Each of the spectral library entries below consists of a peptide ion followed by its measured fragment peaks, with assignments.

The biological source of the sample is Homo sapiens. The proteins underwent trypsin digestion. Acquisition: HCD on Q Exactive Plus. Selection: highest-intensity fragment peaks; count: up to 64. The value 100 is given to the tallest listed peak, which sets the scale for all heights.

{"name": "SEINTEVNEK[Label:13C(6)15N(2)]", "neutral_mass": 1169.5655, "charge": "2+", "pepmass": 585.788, "ions": {"126.055": 7.4,"129.066": 8.5,"129.103": 13.6,"133.127": 16.6,"134.112": 8.8,"137.117": [7.2, "y1-18"],"147.114": 9.8,"151.138": 15.6,"154.050": 9.7,"155.127": [7.9, "y1"],"157.062": 6.8,"173.093": 13.2,"175.071": 9.3,"185.129": 9.9,"189.087": [38.8, "a2"],"190.053": 18.0,"203.067": 23.1,"204.135": 12.3,"217.082": [69.0, "b2"],"228.135": 12.9,"230.113": 14.3,"242.150": 10.3,"256.130": 8.6,"261.156": 100.0,"261.186": 7.4,"262.170": 18.0,"279.196": 12.5,"283.142": 8.4,"297.119": 8.4,"301.153": 8.4,"313.188": 7.1,"339.203": 7.3,"343.199": 9.1,"374.239": 32.0,"379.199": 9.0,"384.189": 12.1,"398.214": [21.8, "y3"],"414.236": 7.0,"454.266": 36.5,"472.277": 65.7,"497.283": [26.0, "y4"],"511.288": 10.6,"515.281": 7.7,"529.299": 26.4,"540.305": 6.9,"541.297": 45.1,"550.298": 13.7,"551.282": 9.4,"553.819": 23.5,"568.310": 38.9,"626.323": [8.1, "y5"],"654.383": 39.2,"680.289": 8.1,"703.378": 13.2,"727.374": [18.1, "y6"],"734.436": 8.3,"782.442": 7.7,"793.372": 7.8,"823.409": [7.4, "y7-18"],"824.389": [14.9, "y7-17"],"839.458": 24.0,"841.409": [37.5, "y7"],"842.431": 7.6,"954.493": [17.9, "y8"]}}
Estimated confidence: 99%

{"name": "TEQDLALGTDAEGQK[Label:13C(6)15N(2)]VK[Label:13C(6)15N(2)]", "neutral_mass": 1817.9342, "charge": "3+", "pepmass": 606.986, "ions": {"155.127": [16.4, "y1"],"157.134": [12.4, "internal-LA-28"],"168.066": 12.7,"172.072": 24.8,"185.092": 18.8,"185.128": [20.5, "internal-LA"],"187.144": [71.6, "y3-17^2"],"201.124": [11.9, "internal-DL-28"],"203.103": [100.0, "a2"],"215.139": 38.3,"216.098": [18.4, "internal-QD-28"],"228.099": 11.0,"229.119": [16.7, "internal-DL"],"231.098": [50.7, "b2"],"242.150": [13.1, "internal-ALG"],"244.094": [22.8, "internal-QD"],"246.111": 10.1,"300.155": [19.3, "internal-DLA"],"303.178": 9.6,"335.135": 9.4,"340.151": 13.8,"357.176": [18.0, "internal-QDL"],"390.306": [10.2, "y3"],"411.186": 21.6,"428.216": [14.2, "internal-QDLA"],"434.736": 10.1,"450.172": 12.7,"474.185": [10.0, "b4"],"492.317": 9.9,"496.271": [9.5, "y9^2"],"524.286": 10.4,"524.783": [23.1, "y10^2"],"572.318": [9.4, "y11-18^2"],"575.386": [25.1, "y5"],"581.328": [30.2, "y11^2"],"598.262": 24.8,"616.843": [22.2, "y12^2"],"630.356": 10.8,"638.295": 10.2,"673.385": [10.2, "y13^2"],"704.426": [20.7, "y6"],"741.388": 11.1,"758.416": 17.4,"761.329": 20.8,"762.330": 32.1,"775.463": [24.9, "y7"],"785.925": [15.2, "y15-18^2"],"786.425": [19.6, "y15-17^2"],"856.362": 35.4,"869.446": 19.4,"876.349": 18.1,"877.358": 40.4,"886.477": 21.7,"890.494": [26.3, "y8"],"991.537": [14.3, "y9"],"996.530": 12.5,"999.562": 36.9,"1026.475": [9.9, "b10-18"],"1030.551": [12.3, "y10-18"],"1040.420": 11.5,"1048.559": [78.1, "y10"],"1107.434": 10.4,"1161.644": [30.7, "y11"],"1232.695": [19.2, "y12"]}}
Estimated confidence: 99%